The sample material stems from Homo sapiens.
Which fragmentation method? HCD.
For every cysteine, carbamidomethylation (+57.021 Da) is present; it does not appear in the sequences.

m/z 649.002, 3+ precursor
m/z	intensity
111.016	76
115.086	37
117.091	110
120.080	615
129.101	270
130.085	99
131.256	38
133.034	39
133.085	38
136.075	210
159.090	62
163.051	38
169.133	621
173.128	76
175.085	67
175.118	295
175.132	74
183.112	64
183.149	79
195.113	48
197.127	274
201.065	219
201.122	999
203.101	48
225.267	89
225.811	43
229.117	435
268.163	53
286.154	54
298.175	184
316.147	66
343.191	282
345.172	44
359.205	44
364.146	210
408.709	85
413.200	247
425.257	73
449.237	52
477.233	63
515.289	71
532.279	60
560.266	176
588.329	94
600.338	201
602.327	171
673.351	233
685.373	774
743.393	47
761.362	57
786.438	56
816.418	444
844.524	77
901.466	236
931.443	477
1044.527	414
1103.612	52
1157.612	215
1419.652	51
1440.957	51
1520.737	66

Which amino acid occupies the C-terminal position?
R, arginine.

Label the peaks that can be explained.
175.118 = y1 +R, 425.257 = y3 +HI, 588.329 = y4 +Y, 685.373 = y5 +P, 343.191 = y5(2+), 816.418 = y6 +M, 408.709 = y6(2+), 931.443 = y7 +D, 1044.527 = y8 +L, 1157.612 = y9 +L, 229.117 = b2 +VE, 901.466 = b8, 1520.737 = b13, 286.154 = y4-NH3(2+), 201.122 = a2, 298.175 = a3, 169.133 = int. PV-CO, 197.127 = int. PV, 316.147 = int. VTD, 364.146 = int. TDF, 413.200 = int. PVTD, 477.233 = int. TDFL, 560.266 = int. PVTDF, 673.351 = int. PVTDFL, 120.080 = Imm-F, 136.075 = Imm-Y

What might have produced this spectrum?
VEPVTDFLLDMPYHIR
Est. probability: 99%

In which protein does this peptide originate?
Platelet-derived growth factor receptor beta (PDGFRB, P09619), residues 258 to 273.

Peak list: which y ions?
y1, y3, y4, y5, y6, y7, y8 and y9.

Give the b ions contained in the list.
b2, b8 and b13.

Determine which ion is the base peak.
For m/z 201.122, the assignment is a2: the first 2 residues (VE), charge 1+, minus CO.